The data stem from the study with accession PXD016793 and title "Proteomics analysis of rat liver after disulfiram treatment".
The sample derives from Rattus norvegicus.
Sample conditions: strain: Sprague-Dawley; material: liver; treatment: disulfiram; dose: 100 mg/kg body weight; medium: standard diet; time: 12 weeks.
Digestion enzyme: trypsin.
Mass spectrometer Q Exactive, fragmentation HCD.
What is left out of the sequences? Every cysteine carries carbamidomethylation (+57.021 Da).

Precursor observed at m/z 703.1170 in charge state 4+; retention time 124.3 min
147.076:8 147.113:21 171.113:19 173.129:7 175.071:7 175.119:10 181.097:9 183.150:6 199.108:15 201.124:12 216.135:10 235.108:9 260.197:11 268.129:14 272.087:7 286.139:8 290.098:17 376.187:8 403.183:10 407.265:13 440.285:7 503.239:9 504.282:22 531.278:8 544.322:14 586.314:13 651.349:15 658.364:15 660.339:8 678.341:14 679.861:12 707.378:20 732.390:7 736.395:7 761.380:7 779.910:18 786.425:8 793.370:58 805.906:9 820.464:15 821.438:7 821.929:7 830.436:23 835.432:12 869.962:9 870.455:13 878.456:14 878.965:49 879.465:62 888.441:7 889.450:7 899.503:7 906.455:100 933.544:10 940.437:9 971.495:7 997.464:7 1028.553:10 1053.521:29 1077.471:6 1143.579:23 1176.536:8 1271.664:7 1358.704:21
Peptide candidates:
1. SSDLKFELFPTSVSKDELQNHFIK | 99%
Formula: C128H197N31O40; Calculated mass: 2808.4334 Da; Intensity explained: 31%; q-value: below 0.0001; Source protein: UDP-glucuronosyltransferase (AC114845.1, F1M3E3); Precursor neutral mass: 2808.439 Da; Residues whose order the peaks leave open: E7-V13
Annotated peaks:
a2: 147.076
y1: 147.113
b2: 175.071
y2: 260.197
int PTS-H2O: 268.129
b3-H2O: 272.087
int PTS: 286.139
b3: 290.098
b4: 403.183
y3: 407.265
int DLKF: 504.282
b5: 531.278
y4: 544.322
y5: 658.364
b6-H2O: 660.339
b6: 678.341
y11^2+: 679.861
b14-NH3^2+: 761.380
y6: 786.425
b23^3+: 888.441
y7: 899.503
y8: 1028.553
y9: 1143.579
y10: 1271.664
y11: 1358.704